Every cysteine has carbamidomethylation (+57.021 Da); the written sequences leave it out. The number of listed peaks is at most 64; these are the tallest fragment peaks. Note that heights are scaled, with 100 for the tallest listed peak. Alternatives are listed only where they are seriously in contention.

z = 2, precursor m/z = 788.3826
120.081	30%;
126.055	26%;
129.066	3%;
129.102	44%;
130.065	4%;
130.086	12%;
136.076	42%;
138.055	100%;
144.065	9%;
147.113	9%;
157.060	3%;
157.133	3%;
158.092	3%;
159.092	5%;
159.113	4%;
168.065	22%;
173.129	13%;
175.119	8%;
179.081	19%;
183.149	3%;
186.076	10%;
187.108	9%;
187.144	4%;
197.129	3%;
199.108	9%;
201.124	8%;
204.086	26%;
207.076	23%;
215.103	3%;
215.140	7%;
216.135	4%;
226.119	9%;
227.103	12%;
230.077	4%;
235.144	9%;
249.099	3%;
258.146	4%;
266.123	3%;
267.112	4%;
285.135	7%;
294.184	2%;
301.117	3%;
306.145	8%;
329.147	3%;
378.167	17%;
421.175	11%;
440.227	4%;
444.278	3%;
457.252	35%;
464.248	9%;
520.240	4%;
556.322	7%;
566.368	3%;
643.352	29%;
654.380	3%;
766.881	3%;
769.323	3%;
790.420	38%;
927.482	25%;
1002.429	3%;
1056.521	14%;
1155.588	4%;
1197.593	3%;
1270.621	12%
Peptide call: [Carbamyl]-YVDVEHFSVPQGR, probability 0.90
Calculated monoisotopic mass: 1574.7478 Da
Intensity explained: 48%
Measured neutral mass: 1574.751 Da
Explained peaks: 136.076 is imm Y | 790.420 is y7 | 457.252 is y4 | 120.081 is imm F | 643.352 is y6 | 927.482 is y8 | 207.076 is b1 | 179.081 is a1 | 1056.521 is y9 | 1270.621 is y11 | 421.175 is b3 | 226.119 is int. PQ | 187.108 is int. SV | 464.248 is y8^2+ | 175.119 is y1 | 306.145 is b2 | 556.322 is y5 | 285.135 is int. HF | 159.113 is int. SV-CO | 1155.588 is y10 | 440.227 is y4-NH3 | 267.112 is int. EH | 520.240 is b4 | 215.103 is int. VD | 197.129 is int. VP | 1002.429 is b8-H2O | 249.099 is int. EH-H2O | 158.092 is y1-NH3

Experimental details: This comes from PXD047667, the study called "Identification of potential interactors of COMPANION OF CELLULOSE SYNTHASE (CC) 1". Sample origin: Arabidopsis thaliana. Recorded for this sample: material: seedlings; time: 10 days growth; medium: liquid half-strength Murashige and Skoog with 1% sucrose; extract: microsomal fraction, anti-GFP immunoprecipitation. The protein sample was treated with trypsin for digestion. Mass spectrometer: Q Exactive HF. Fragmentation method: HCD.